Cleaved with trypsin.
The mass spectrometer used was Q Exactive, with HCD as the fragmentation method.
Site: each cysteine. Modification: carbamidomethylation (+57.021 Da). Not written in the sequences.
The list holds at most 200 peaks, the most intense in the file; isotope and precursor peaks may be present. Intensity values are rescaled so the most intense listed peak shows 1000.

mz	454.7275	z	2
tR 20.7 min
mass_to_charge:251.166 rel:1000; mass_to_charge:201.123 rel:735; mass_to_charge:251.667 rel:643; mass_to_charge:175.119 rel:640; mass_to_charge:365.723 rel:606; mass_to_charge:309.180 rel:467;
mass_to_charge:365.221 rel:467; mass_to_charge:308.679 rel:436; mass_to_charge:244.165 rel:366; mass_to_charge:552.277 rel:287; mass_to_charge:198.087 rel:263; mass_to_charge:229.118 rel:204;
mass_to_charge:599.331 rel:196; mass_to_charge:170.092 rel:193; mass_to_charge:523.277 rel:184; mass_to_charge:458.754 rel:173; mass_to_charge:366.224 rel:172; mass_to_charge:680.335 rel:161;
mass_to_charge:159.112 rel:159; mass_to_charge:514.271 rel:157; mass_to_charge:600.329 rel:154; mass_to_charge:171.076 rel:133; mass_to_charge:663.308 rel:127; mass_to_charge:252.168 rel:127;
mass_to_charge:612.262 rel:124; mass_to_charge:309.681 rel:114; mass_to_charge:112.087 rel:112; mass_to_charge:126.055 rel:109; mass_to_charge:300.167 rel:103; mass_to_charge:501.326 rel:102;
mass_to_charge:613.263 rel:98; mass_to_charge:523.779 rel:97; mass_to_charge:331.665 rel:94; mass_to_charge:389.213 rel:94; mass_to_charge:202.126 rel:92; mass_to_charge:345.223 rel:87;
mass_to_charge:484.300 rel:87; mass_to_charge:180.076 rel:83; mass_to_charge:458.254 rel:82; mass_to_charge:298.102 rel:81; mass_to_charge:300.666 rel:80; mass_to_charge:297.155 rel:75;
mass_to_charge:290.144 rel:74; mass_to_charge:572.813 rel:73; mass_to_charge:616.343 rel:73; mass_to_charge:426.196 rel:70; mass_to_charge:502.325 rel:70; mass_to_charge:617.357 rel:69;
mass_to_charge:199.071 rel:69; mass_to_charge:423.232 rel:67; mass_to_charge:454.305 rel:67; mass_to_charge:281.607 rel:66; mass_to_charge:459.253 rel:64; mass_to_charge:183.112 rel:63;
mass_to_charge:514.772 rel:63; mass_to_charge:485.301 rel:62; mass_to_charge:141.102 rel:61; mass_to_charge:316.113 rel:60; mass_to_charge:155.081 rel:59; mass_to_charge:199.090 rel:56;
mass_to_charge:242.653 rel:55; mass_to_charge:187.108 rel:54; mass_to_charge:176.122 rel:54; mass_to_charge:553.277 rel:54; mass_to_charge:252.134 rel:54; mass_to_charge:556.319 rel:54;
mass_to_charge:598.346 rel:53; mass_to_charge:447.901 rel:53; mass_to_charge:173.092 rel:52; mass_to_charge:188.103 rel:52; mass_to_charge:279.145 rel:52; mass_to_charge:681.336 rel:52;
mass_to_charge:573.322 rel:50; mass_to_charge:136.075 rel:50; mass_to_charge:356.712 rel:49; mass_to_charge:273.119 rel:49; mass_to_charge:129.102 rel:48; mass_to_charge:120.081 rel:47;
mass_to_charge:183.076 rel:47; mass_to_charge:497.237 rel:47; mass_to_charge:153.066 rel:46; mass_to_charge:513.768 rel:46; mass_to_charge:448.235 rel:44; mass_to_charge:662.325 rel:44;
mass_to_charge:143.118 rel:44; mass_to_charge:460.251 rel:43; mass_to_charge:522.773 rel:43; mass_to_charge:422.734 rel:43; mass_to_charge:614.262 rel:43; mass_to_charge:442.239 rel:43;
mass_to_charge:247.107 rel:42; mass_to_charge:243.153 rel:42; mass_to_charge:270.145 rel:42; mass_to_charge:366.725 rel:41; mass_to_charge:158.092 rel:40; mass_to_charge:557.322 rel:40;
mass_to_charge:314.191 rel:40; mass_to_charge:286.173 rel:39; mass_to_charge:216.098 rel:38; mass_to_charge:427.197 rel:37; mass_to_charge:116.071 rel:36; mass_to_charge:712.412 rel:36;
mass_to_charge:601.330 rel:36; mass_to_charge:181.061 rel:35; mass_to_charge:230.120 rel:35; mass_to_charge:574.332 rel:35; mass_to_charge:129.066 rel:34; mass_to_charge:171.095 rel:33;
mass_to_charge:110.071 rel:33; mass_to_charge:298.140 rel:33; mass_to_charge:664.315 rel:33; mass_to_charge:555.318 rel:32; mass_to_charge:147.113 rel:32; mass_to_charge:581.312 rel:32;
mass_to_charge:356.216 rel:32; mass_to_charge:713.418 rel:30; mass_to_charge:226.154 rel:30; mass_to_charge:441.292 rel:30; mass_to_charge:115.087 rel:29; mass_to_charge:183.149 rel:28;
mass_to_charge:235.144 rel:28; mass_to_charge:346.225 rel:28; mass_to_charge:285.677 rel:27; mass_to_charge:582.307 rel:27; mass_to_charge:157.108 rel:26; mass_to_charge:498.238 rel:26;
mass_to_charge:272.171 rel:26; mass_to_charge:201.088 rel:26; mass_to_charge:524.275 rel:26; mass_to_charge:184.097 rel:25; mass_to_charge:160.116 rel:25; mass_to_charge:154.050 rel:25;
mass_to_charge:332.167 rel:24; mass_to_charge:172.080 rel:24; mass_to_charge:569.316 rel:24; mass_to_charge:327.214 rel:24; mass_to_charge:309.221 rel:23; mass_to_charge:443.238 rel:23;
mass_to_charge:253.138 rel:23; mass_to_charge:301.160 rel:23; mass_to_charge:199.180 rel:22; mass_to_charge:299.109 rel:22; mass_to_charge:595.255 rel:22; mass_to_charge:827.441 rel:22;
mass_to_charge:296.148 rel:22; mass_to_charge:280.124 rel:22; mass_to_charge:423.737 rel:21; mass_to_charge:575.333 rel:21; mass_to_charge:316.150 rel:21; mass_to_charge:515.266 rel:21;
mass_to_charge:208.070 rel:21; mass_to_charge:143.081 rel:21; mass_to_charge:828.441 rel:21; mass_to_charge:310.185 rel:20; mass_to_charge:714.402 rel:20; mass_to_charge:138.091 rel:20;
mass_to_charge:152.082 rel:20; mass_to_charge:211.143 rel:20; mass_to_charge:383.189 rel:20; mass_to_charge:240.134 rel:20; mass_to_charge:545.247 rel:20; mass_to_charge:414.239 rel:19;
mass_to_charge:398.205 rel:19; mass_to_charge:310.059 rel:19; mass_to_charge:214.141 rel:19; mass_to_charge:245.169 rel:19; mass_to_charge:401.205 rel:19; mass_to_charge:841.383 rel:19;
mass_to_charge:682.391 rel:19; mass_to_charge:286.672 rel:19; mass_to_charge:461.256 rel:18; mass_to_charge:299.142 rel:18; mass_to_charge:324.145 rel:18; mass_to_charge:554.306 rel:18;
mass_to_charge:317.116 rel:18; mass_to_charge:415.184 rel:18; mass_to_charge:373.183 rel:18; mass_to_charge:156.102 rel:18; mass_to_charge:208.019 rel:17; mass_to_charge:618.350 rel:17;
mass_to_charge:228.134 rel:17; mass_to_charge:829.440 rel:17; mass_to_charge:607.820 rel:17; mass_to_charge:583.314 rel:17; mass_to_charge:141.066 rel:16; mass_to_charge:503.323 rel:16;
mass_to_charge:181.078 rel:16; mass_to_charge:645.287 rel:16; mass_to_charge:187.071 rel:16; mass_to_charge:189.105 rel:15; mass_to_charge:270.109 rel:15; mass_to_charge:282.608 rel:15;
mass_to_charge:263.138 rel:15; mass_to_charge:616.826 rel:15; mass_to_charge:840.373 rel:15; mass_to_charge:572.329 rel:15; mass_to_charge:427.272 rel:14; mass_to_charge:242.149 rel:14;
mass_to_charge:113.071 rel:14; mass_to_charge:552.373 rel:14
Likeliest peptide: DLQYVDR
Estimated probability: 95%
Molecular formula: C39H61N11O14
Calculated monoisotopic mass: 907.4399 Da
Share of listed intensity explained: 20%
Cleavages seen: 5 of 6
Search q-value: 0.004
Fragment annotation: a2+ = 201.123; y1+ = 175.119; y4+ = 552.277; b2+ = 229.118; y5+ = 680.335; y5-NH3+ = 663.308; imm. R-NH3 = 112.087; y5-H2O++ = 331.665; y3+ = 389.213; a2+ isotope = 202.126; y2+ = 290.144; y1+ isotope = 176.122; y4+ isotope = 553.277; y5+ isotope = 681.336; imm. Y = 136.075; y2-NH3+ = 273.119; y5-H2O+ = 662.325; y1-NH3+ = 158.092; b2+ isotope = 230.120; y5-NH3+ isotope = 664.315; y1-H2O+ = 157.108; y5-H2O++ isotope = 332.167